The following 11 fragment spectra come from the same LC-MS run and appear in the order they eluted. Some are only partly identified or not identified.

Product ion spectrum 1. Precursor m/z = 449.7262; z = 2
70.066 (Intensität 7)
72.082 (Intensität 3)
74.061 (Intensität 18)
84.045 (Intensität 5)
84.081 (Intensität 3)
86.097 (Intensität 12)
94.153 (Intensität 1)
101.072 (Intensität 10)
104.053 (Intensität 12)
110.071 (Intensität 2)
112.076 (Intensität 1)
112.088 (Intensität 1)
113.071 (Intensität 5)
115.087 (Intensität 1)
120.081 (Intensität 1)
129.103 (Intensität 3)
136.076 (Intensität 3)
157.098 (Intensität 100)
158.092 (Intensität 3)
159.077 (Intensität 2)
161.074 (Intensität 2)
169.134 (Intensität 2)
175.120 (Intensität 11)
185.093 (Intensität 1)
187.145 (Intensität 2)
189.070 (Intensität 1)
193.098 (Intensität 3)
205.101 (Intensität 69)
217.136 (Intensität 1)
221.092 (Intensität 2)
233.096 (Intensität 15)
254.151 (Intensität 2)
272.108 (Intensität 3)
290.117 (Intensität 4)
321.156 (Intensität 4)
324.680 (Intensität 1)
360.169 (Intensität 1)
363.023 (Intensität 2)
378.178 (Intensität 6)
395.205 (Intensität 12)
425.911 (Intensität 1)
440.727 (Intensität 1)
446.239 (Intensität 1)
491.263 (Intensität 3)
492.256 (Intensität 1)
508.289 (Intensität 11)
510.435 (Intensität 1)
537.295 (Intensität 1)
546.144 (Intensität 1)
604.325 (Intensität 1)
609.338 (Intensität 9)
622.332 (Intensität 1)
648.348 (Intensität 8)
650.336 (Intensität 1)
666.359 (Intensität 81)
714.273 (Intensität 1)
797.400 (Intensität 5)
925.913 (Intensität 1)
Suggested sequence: TMGTLGYR
Match confidence: high, 99%
Competing matches: none
Annotation:
m/z 175.120: y1 +R
m/z 395.205: y3 +GY
m/z 508.289: y4 +L
m/z 609.338: y5 +T
m/z 666.359: y6 +G
m/z 797.400: y7 +M
m/z 233.096: b2 +TM
m/z 290.117: b3 +G
m/z 158.092: y1-NH3
m/z 321.156: y2-NH3
m/z 378.178: y3-NH3
m/z 491.263: y4-NH3
m/z 648.348: y6-H2O
m/z 324.680: y6-H2O++
m/z 272.108: b3-H2O
m/z 74.061: a1
m/z 205.101: a2
m/z 440.727: prec-H2O++
m/z 159.077: int. GT
m/z 161.074: int. MG-CO
m/z 189.070: int. MG
m/z 193.098: int. GY-CO
m/z 221.092: int. GY
m/z 86.097: immonium L/I
m/z 104.053: immonium M
m/z 112.088: immonium R-NH3
m/z 136.076: immonium Y

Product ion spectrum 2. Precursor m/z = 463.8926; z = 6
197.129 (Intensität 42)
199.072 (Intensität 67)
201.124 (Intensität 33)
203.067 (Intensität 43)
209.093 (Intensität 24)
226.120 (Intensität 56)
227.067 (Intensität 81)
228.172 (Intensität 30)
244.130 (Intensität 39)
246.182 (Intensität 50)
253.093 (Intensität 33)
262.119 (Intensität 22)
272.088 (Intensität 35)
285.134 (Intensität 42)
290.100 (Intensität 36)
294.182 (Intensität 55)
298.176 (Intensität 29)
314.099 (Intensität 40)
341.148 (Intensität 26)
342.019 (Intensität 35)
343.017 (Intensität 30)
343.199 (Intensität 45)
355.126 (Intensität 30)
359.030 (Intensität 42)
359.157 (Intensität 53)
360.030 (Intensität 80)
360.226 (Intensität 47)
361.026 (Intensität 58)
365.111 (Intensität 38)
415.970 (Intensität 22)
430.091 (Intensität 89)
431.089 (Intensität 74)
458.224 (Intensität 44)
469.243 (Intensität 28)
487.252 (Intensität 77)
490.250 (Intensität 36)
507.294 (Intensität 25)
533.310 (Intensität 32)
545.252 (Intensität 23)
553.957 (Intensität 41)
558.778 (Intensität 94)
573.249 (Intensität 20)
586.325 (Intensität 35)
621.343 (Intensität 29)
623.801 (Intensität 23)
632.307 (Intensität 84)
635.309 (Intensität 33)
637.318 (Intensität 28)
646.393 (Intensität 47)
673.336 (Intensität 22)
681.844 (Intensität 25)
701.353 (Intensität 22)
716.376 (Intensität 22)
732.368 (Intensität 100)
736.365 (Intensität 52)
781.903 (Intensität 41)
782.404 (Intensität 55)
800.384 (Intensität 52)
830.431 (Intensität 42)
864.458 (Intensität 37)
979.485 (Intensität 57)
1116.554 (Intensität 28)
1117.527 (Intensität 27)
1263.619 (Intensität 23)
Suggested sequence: EDSSDVKDDKPVTVFHDKDNFNVK
Match confidence: high, 99%
Competing matches: none
Annotation:
m/z 246.182: y2 +VK
m/z 360.226: y3 +N
m/z 507.294: y4 +F
m/z 621.343: y5 +N
m/z 736.365: y6 +D
m/z 864.458: y7 +K
m/z 979.485: y8 +D
m/z 490.250: y8++
m/z 1116.554: y9 +H
m/z 558.778: y9++
m/z 1263.619: y10 +F
m/z 632.307: y10++
m/z 681.844: y11++ +V
m/z 732.368: y12++ +T
m/z 781.903: y13++ +V
m/z 830.431: y14++ +P
m/z 553.957: y14+++
m/z 673.336: y17+++ +DDK
m/z 228.172: y2-H2O
m/z 343.199: y3-NH3
m/z 623.801: y10-NH3++
m/z 227.067: b2-H2O
m/z 314.099: b3-H2O
m/z 272.088: int. DSS-H2O
m/z 290.100: int. DSS
m/z 298.176: int. PVT
m/z 359.157: int. KDD
m/z 458.224: int. DVKD
m/z 487.252: int. KDDK
m/z 782.404: y13++ iso1

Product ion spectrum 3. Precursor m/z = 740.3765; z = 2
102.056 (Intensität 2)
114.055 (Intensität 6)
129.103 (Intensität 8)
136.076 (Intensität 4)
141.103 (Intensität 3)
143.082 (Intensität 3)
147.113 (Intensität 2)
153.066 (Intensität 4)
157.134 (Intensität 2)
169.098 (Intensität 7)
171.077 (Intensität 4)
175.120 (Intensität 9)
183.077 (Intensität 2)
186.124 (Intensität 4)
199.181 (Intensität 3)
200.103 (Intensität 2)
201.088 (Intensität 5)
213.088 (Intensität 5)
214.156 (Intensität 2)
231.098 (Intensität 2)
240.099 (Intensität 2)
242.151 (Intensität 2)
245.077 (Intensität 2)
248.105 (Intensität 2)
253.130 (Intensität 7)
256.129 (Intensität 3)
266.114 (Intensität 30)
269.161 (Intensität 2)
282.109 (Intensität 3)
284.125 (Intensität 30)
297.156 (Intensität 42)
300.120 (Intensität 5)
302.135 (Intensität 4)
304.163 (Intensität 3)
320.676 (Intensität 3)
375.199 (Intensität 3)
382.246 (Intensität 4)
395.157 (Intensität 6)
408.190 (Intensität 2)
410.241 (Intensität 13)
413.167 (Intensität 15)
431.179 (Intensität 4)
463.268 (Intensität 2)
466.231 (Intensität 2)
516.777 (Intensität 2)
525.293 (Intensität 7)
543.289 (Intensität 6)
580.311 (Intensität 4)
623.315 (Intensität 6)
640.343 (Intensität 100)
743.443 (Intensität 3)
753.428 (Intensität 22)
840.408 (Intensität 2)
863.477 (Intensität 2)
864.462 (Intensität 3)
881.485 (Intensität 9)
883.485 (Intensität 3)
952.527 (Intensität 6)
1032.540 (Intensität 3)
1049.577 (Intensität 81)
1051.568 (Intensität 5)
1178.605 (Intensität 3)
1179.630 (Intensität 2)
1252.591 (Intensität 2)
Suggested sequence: TEAEMKASEDLKK
Match confidence: medium, 75%
Competing matches: none
Annotation:
m/z 147.113: y1 +K
m/z 1049.577: y9
m/z 525.293: y9++
m/z 1178.605: y10 +E
m/z 231.098: b2 +TE
m/z 302.135: b3 +A
m/z 431.179: b4 +E
m/z 129.103: y1-H2O
m/z 1032.540: y9-NH3
m/z 516.777: y9-NH3++
m/z 213.088: b2-H2O
m/z 284.125: b3-H2O
m/z 413.167: b4-H2O
m/z 102.056: immonium E

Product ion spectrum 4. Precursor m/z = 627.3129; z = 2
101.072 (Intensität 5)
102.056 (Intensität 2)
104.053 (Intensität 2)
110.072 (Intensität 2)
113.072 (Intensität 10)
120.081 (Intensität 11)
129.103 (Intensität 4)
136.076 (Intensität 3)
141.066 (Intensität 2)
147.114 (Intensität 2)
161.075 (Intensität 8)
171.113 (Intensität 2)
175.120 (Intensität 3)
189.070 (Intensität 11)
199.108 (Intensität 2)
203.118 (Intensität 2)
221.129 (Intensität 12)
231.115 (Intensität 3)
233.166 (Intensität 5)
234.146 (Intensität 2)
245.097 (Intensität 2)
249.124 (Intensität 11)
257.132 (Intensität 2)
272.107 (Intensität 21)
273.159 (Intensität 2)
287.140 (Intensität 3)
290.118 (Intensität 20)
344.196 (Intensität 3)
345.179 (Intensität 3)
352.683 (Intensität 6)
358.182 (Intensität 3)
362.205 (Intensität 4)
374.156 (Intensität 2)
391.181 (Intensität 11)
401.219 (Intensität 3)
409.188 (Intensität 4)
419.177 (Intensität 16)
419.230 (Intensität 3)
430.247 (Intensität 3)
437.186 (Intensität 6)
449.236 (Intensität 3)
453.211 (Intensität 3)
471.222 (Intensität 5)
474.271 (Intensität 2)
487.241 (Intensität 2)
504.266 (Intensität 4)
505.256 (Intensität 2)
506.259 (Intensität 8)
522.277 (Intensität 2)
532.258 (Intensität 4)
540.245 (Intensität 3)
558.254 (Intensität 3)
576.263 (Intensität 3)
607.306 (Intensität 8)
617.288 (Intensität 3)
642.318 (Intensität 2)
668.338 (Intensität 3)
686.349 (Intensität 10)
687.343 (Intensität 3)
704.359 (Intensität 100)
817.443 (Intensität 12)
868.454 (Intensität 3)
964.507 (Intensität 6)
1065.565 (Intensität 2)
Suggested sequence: GMTFIPTGSQSK
Match confidence: high, 99%
Competing matches: none
Annotation:
m/z 147.114: y1 +K
m/z 234.146: y2 +S
m/z 362.205: y3 +Q
m/z 449.236: y4 +S
m/z 506.259: y5 +G
m/z 607.306: y6 +T
m/z 704.359: y7 +P
m/z 352.683: y7++
m/z 817.443: y8 +I
m/z 964.507: y9 +F
m/z 1065.565: y10 +T
m/z 189.070: b2 +GM
m/z 290.118: b3 +T
m/z 437.186: b4 +F
m/z 129.103: y1-H2O
m/z 344.196: y3-H2O
m/z 345.179: y3-NH3
m/z 686.349: y7-H2O
m/z 272.107: b3-H2O
m/z 419.177: b4-H2O
m/z 532.258: b5-H2O
m/z 161.075: a2
m/z 409.188: a4
m/z 171.113: int. PT-CO
m/z 199.108: int. PT
m/z 221.129: int. TF-CO
m/z 231.115: int. TF-H2O
m/z 249.124: int. TF
m/z 471.222: int. PTGSQ
m/z 558.254: int. PTGSQS
m/z 101.072: immonium Q
m/z 104.053: immonium M
m/z 120.081: immonium F

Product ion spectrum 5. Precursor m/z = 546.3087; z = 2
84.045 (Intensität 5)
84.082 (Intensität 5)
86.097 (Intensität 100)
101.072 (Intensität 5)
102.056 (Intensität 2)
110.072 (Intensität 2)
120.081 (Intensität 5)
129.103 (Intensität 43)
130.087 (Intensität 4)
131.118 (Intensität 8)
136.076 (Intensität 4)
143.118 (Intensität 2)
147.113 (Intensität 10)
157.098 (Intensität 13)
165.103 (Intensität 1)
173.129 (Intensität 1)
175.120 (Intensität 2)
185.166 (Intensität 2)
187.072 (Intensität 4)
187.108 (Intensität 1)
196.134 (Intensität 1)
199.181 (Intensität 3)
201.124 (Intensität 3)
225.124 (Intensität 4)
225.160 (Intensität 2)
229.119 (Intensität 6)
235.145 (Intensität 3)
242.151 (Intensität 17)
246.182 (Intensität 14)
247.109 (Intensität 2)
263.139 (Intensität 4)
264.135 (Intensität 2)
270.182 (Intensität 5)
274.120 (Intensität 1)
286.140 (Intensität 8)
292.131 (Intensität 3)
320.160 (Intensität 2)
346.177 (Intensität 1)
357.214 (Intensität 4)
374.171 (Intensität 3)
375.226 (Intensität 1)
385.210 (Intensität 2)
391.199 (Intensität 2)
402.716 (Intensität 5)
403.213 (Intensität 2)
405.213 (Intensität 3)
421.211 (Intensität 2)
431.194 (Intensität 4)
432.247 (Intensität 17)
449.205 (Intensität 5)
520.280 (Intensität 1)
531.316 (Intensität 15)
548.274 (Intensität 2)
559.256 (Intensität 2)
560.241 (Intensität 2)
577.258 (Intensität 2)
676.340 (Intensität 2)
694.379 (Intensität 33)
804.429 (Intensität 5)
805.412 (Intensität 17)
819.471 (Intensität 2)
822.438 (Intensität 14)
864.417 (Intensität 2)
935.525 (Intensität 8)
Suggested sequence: GVIQYVGEVK
Match confidence: high, 99%
Competing matches: none
Annotation:
m/z 147.113: y1 +K
m/z 246.182: y2 +V
m/z 375.226: y3 +E
m/z 432.247: y4 +G
m/z 531.316: y5 +V
m/z 694.379: y6 +Y
m/z 822.438: y7 +Q
m/z 935.525: y8 +I
m/z 157.098: b2 +GV
m/z 270.182: b3 +I
m/z 130.087: y1-NH3
m/z 357.214: y3-H2O
m/z 804.429: y7-H2O
m/z 805.412: y7-NH3
m/z 402.716: y7-H2O++
m/z 403.213: y7-NH3++
m/z 129.103: a2
m/z 187.072: int. GE
m/z 201.124: int. EV-CO
m/z 229.119: int. EV
m/z 235.145: int. YV-CO
m/z 242.151: int. IQ
m/z 263.139: int. YV
m/z 264.135: int. QY-CO
m/z 286.140: int. VGE
m/z 292.131: int. QY
m/z 320.160: int. YVG
m/z 385.210: int. VGEV
m/z 391.199: int. QYV
m/z 405.213: int. IQY
m/z 449.205: int. YVGE
m/z 84.045: immonium E-H2O
m/z 84.082: immonium K-NH3
m/z 86.097: immonium L/I
m/z 101.072: immonium Q
m/z 102.056: immonium E
m/z 136.076: immonium Y

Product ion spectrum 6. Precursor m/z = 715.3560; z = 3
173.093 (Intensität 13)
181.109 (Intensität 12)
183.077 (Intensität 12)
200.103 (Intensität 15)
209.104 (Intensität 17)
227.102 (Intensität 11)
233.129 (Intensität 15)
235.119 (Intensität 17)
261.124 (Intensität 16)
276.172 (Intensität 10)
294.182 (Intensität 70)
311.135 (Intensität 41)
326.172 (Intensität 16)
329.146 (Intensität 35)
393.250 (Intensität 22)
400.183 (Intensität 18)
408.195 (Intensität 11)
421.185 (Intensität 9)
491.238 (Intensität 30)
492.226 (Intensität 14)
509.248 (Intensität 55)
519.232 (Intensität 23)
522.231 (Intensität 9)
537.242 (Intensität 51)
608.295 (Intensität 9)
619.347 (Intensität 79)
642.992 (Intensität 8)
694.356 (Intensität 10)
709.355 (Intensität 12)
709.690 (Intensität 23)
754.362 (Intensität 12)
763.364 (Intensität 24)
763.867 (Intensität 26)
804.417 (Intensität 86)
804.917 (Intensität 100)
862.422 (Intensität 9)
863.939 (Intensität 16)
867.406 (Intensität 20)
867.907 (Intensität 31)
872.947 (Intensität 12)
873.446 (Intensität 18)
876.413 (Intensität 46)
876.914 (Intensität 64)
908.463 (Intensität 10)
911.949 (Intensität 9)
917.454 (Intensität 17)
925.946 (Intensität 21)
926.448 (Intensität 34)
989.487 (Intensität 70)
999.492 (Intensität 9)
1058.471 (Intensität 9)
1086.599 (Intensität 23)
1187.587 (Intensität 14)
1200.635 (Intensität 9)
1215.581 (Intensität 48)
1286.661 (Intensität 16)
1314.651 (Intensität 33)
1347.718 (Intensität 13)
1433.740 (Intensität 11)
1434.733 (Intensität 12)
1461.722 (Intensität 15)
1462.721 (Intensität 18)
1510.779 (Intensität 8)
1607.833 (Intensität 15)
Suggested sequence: EAQAHPYFNPVRDPEVFK
Match confidence: high, 99%
Competing matches: none
Annotation:
m/z 294.182: y2 +FK
m/z 393.250: y3 +V
m/z 619.347: y5 +PE
m/z 1086.599: y9
m/z 1200.635: y10 +N
m/z 1347.718: y11 +F
m/z 1510.779: y12 +Y
m/z 1607.833: y13 +P
m/z 804.417: y13++
m/z 872.947: y14++ +H
m/z 908.463: y15++ +A
m/z 329.146: b3 +EAQ
m/z 400.183: b4 +A
m/z 537.242: b5 +H
m/z 1058.471: b9
m/z 763.364: b13++
m/z 876.413: b15++ +PE
m/z 925.946: b16++ +V
m/z 276.172: y2-H2O
m/z 873.446: y7-NH3
m/z 863.939: y14-H2O++
m/z 183.077: b2-H2O
m/z 311.135: b3-H2O
m/z 519.232: b5-H2O
m/z 754.362: b13-H2O++
m/z 867.406: b15-H2O++
m/z 867.907: b15-NH3++
m/z 173.093: a2
m/z 509.248: a5
m/z 709.355: prec-H2O+++
m/z 709.690: prec-NH3+++
m/z 181.109: int. AH-CO
m/z 200.103: int. AQ
m/z 209.104: int. AH
m/z 227.102: int. PE
m/z 233.129: int. PY-CO
m/z 235.119: int. HP
m/z 261.124: int. PY
m/z 326.172: int. PEV
m/z 408.195: int. PYF
m/z 694.356: int. PVRDPE
m/z 763.867: b13++ iso1
m/z 804.917: y13++ iso1
m/z 876.914: b15++ iso1
m/z 926.448: b16++ iso1

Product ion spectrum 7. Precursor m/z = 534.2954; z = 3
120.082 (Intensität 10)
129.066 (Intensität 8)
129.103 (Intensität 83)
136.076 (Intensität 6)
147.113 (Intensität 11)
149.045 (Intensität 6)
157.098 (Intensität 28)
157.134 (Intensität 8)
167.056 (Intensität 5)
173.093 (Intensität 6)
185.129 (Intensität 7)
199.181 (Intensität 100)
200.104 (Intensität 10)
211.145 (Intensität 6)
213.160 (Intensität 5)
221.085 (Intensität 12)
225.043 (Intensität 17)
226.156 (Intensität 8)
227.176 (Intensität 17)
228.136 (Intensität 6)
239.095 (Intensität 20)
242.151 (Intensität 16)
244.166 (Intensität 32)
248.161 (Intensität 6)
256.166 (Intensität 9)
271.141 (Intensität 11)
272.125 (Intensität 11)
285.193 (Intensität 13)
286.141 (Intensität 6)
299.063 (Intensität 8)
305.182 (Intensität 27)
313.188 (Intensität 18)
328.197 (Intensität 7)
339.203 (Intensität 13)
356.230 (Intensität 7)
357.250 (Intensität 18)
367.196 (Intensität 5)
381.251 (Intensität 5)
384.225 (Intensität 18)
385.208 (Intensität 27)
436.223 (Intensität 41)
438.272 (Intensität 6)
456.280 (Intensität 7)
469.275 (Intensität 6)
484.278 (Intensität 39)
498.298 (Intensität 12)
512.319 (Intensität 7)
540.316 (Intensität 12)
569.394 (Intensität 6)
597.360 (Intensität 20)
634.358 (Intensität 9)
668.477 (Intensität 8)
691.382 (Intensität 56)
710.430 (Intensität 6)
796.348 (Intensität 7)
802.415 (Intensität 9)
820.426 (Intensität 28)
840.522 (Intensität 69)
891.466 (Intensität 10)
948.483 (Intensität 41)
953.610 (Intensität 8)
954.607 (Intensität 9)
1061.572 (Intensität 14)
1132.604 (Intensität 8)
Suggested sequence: GVAGALALGAEGVVMGTK
Match confidence: high, 99%
Competing matches: none
Annotation:
m/z 147.113: y1 +K
m/z 248.161: y2 +T
m/z 305.182: y3 +G
m/z 436.223: y4 +M
m/z 634.358: y6 +VV
m/z 691.382: y7 +G
m/z 820.426: y8 +E
m/z 891.466: y9 +A
m/z 948.483: y10 +G
m/z 1061.572: y11 +L
m/z 1132.604: y12 +A
m/z 157.098: b2 +GV
m/z 228.136: b3 +A
m/z 469.275: b6 +GAL
m/z 540.316: b7 +A
m/z 802.415: y8-H2O
m/z 129.103: a2
m/z 512.319: a7
m/z 200.104: int. AGA
m/z 242.151: int. GAL
m/z 256.166: int. ALA
m/z 286.141: int. EGV
m/z 313.188: int. AGAL
m/z 385.208: int. EGVV

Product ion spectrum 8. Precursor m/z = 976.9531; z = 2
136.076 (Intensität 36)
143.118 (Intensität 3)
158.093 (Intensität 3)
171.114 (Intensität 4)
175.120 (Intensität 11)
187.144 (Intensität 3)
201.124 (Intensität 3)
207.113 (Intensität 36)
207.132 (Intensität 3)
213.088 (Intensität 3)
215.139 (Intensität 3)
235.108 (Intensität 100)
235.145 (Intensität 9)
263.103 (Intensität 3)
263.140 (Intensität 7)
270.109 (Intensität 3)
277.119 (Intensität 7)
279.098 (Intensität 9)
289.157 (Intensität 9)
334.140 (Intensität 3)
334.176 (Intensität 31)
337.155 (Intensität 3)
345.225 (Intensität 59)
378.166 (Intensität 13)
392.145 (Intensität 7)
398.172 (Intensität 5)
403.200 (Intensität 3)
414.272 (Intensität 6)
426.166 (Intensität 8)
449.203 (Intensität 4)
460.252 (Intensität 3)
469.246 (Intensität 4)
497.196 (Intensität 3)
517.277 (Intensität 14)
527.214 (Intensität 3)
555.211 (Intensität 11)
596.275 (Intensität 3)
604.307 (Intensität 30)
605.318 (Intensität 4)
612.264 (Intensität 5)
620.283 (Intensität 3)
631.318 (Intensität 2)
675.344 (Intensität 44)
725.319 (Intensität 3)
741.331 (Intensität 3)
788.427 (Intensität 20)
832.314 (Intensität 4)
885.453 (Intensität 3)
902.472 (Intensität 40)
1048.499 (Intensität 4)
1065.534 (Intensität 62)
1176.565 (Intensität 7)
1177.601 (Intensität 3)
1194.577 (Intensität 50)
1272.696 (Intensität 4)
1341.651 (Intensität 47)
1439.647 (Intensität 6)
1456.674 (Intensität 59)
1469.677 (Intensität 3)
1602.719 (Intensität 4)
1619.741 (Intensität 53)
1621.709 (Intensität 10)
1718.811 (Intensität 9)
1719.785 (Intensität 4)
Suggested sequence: YAVYDFEYNLASGDGIR
Match confidence: high, 99%
Competing matches: none
Annotation:
m/z 175.120: y1 +R
m/z 345.225: y3 +GI
m/z 460.252: y4 +D
m/z 517.277: y5 +G
m/z 604.307: y6 +S
m/z 675.344: y7 +A
m/z 788.427: y8 +L
m/z 902.472: y9 +N
m/z 1065.534: y10 +Y
m/z 1194.577: y11 +E
m/z 1341.651: y12 +F
m/z 1456.674: y13 +D
m/z 1619.741: y14 +Y
m/z 1718.811: y15 +V
m/z 235.108: b2 +YA
m/z 334.176: b3 +V
m/z 612.264: b5 +YD
m/z 158.093: y1-NH3
m/z 885.453: y9-NH3
m/z 1048.499: y10-NH3
m/z 1176.565: y11-H2O
m/z 1439.647: y13-NH3
m/z 1602.719: y14-NH3
m/z 741.331: b6-H2O
m/z 207.113: a2
m/z 143.118: int. AV-CO
m/z 171.114: int. AV
m/z 235.145: int. VY-CO
m/z 263.103: int. DF
m/z 263.140: int. VY
m/z 277.119: int. FE
m/z 279.098: int. YD
m/z 378.166: int. VYD
m/z 392.145: int. DFE
m/z 426.166: int. YDF
m/z 449.203: int. AVYD
m/z 555.211: int. YDFE
m/z 136.076: immonium Y

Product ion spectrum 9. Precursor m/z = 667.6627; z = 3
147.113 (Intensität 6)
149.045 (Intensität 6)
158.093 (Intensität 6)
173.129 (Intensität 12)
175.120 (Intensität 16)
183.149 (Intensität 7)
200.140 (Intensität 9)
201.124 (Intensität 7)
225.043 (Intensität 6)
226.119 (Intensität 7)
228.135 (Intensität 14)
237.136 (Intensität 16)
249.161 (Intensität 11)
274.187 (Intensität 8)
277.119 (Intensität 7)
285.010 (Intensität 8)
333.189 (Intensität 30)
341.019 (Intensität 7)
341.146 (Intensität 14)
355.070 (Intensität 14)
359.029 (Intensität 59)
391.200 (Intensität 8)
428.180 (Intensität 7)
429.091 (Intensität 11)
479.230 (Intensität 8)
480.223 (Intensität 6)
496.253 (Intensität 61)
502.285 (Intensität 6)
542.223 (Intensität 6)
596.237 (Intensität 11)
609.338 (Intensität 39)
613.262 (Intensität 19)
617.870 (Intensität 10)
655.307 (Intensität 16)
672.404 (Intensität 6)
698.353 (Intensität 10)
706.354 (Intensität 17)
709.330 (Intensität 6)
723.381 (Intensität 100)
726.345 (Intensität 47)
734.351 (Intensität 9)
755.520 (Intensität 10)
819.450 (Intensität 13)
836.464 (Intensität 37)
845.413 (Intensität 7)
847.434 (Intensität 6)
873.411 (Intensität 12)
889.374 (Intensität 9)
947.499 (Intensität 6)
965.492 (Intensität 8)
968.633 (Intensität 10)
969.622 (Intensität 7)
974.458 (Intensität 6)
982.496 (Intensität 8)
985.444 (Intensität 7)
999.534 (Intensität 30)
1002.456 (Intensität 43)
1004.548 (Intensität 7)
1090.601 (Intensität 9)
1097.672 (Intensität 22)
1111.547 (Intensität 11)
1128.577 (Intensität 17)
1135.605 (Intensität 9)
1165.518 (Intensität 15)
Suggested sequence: IPQDSNAFEYLNLYGTR
Match confidence: high, 99%
Competing matches: none
Annotation:
m/z 175.120: y1 +R
m/z 333.189: y3 +GT
m/z 496.253: y4 +Y
m/z 609.338: y5 +L
m/z 723.381: y6 +N
m/z 836.464: y7 +L
m/z 999.534: y8 +Y
m/z 1128.577: y9 +E
m/z 655.307: b6
m/z 726.345: b7 +A
m/z 873.411: b8 +F
m/z 1002.456: b9 +E
m/z 1165.518: b10 +Y
m/z 158.093: y1-NH3
m/z 479.230: y4-NH3
m/z 706.354: y6-NH3
m/z 982.496: y8-NH3
m/z 1111.547: y9-NH3
m/z 183.149: a2
m/z 698.353: a7
m/z 845.413: a8
m/z 974.458: a9
m/z 200.140: int. LN-CO
m/z 226.119: int. PQ
m/z 228.135: int. LN
m/z 277.119: int. FE
m/z 341.146: int. PQD
m/z 391.200: int. YLN
m/z 428.180: int. PQDS
m/z 542.223: int. PQDSN
m/z 613.262: int. PQDSNA

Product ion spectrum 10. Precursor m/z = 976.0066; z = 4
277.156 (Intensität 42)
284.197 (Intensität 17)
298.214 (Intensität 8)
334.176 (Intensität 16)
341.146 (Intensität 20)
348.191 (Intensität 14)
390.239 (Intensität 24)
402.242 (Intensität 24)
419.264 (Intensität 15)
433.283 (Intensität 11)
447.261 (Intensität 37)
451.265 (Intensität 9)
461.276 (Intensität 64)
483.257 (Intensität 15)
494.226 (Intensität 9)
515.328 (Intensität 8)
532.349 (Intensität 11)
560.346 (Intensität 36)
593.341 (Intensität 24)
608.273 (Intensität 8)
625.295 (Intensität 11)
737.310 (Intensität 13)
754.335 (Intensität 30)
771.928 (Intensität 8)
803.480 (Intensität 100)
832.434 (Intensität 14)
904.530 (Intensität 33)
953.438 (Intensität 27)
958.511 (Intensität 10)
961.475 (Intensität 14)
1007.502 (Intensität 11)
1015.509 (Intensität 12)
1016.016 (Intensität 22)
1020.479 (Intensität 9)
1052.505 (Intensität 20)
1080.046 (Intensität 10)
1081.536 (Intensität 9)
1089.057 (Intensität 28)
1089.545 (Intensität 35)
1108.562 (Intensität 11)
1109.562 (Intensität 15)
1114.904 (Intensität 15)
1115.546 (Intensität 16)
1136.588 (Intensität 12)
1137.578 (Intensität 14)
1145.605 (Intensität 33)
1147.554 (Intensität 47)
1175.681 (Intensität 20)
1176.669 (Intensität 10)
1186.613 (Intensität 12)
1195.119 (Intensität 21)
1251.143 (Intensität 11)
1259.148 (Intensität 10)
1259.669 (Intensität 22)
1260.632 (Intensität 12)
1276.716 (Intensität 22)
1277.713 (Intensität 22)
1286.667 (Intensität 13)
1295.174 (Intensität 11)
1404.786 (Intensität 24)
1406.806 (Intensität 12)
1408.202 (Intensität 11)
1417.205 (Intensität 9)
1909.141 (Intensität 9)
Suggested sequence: YIIAVPQDGINEAQVLFNTDSAHQTSLATPLAAYIR
Match confidence: fairly high, 90%
Competing matches: none
Annotation:
m/z 451.265: y3 +YIR
m/z 593.341: y5 +AA
m/z 803.480: y7 +PL
m/z 402.242: y7++
m/z 904.530: y8 +T
m/z 1175.681: y11 +SLA
m/z 1276.716: y12 +T
m/z 1404.786: y13 +Q
m/z 958.511: y18++
m/z 1015.509: y19++ +N
m/z 1089.057: y20++ +F
m/z 1145.605: y21++ +L
m/z 1195.119: y22++ +V
m/z 1259.148: y23++ +Q
m/z 277.156: b2 +YI
m/z 390.239: b3 +I
m/z 461.276: b4 +A
m/z 560.346: b5 +V
m/z 1080.046: y20-H2O++
m/z 1136.588: y21-H2O++
m/z 1186.613: y22-NH3++
m/z 433.283: a4
m/z 532.349: a5
m/z 284.197: int. IAV
m/z 298.214: int. IIA
m/z 341.146: int. PQD
m/z 348.191: int. AYI
m/z 625.295: int. PQDGIN
m/z 1016.016: y19++ iso1
m/z 1277.713: y12 iso1

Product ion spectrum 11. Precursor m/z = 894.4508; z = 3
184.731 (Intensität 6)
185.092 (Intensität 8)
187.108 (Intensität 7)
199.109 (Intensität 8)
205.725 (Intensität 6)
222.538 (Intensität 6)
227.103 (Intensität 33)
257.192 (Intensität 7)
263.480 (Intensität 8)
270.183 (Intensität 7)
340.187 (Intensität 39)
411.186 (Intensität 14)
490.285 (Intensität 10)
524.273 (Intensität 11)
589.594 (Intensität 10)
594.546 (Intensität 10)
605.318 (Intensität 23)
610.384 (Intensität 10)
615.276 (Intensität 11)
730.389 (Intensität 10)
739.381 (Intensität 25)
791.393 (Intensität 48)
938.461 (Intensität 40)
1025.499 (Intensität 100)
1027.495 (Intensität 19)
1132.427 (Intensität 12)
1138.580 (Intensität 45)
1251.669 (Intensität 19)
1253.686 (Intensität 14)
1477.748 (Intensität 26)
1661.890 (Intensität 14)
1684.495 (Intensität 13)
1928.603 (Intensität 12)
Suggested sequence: GLVSSVGFGTDPSPELLSFWDETLK
Match confidence: fairly high, 90%
Competing matches: none
Annotation:
m/z 490.285: y4
m/z 605.318: y5 +D
m/z 791.393: y6 +W
m/z 938.461: y7 +F
m/z 1025.499: y8 +S
m/z 1138.580: y9 +L
m/z 1251.669: y10 +L
m/z 1477.748: y12 +PE
m/z 739.381: y12++
m/z 270.183: b3 +GLV
m/z 730.389: y12-H2O++
m/z 185.092: int. PS
m/z 187.108: int. VS
m/z 199.109: int. PE-CO
m/z 227.103: int. PE
m/z 340.187: int. PEL
m/z 411.186: int. PSPE
m/z 524.273: int. PSPEL

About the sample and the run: Sample from Fusarium graminearum. Recorded for this sample: extract: stress granule-enriched fraction. Proteins were digested with trypsin. The spectra were recorded on Q Exactive.